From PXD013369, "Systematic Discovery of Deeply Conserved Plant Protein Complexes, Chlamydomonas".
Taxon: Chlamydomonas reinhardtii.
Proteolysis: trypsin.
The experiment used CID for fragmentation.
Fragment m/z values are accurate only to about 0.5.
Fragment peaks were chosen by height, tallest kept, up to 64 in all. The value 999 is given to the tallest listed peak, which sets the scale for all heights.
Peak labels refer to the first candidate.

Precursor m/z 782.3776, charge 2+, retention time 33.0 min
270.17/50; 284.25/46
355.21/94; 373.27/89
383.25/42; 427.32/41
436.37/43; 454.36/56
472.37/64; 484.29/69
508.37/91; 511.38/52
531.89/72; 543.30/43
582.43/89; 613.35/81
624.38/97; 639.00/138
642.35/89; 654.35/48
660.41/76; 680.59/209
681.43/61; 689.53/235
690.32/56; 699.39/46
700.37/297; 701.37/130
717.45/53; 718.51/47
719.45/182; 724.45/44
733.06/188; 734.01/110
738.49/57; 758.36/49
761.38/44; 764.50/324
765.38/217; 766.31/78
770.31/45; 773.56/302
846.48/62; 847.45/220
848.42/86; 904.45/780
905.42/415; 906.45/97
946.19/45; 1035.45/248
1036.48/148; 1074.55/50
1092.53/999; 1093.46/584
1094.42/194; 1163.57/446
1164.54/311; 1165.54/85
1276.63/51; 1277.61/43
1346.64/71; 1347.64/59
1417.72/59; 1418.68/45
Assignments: y3+ at 355.21, y4+ at 484.29, y5+ at 613.35, y6+ at 700.37, y7+ at 847.45, y8+ at 904.45, y9+ at 1035.45, y10+ at 1092.53, y11+ at 1163.57, y11++ at 582.43, y12+ at 1276.63, y12++ at 639.00, y13++ at 689.53, y14++ at 733.06, b5+ at 472.37, b7+ at 660.41, b8+ at 717.45, b13+ at 1346.64, b14+ at 1417.72, y10-H2O+ at 1074.55, y13-H2O++ at 680.59, b3-H2O+ at 270.17, b4-H2O+ at 383.25, b5-H2O+ at 454.36, b6-H2O+ at 511.38, b7-H2O+ at 642.35, b8-H2O+ at 699.39, b9-H2O+ at 846.48, a4+ at 373.27, p-H2O++ at 773.56, y6+ M+1 at 701.37, y7+ M+1 at 848.42, y8+ M+1 at 905.42, y9+ M+1 at 1036.48, y10+ M+1 at 1093.46, y11+ M+1 at 1164.54, y12+ M+1 at 1277.61, b13+ M+1 at 1347.64, b14+ M+1 at 1418.68
Interpretation: VSTLAGMGFSEEHAK (0.99)
Modified residues: none
Precursor error: +0.5 ppm
Intensity explained: 76%
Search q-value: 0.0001
Order not shown by the fragments: none